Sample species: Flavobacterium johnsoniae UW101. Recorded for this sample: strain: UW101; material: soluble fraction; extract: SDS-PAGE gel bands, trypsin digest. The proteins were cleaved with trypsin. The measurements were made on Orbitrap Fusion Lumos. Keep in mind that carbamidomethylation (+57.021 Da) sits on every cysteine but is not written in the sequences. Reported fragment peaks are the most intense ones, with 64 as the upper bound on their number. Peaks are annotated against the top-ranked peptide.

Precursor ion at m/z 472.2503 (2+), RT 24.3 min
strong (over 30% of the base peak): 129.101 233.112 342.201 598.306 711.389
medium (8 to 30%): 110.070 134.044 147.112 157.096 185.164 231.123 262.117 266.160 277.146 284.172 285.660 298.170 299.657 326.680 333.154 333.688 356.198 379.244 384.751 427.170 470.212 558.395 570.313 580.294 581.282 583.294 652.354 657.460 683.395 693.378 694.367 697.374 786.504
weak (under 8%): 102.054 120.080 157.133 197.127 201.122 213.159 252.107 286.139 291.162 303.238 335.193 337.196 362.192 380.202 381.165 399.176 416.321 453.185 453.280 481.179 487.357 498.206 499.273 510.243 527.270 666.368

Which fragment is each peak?
y1 (134.044), y2 (233.112), b2 (266.160), b3 (380.202), b4 (527.270), b5 (598.306), b5++ (299.657), b6 (711.389), b6++ (356.198), b3-H2O (362.192), b4-NH3 (510.243), b5-H2O (580.294), b5-NH3 (581.282), b6-H2O (693.378), b6-NH3 (694.367), a4 (499.273), a5 (570.313), a6 (683.395), IV-CO internal (185.164), IV internal (213.159), HN internal (252.107), NF internal (262.117), NFA internal (333.154), HNF internal (399.176), HNFA internal (470.212), imm. H (110.070), imm. F (120.080)

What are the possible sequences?
KHNFAIVD (high)

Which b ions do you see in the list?
b2, b3, b4, b5 and b6.

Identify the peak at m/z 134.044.
The peak at m/z 134.044 belongs to y1, i.e. the last residue (D), charge 1+.

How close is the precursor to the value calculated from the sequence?
Theoretical m/z = 472.2534, thus error = -6.6 ppm.

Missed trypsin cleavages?
Missed after K1; count 1.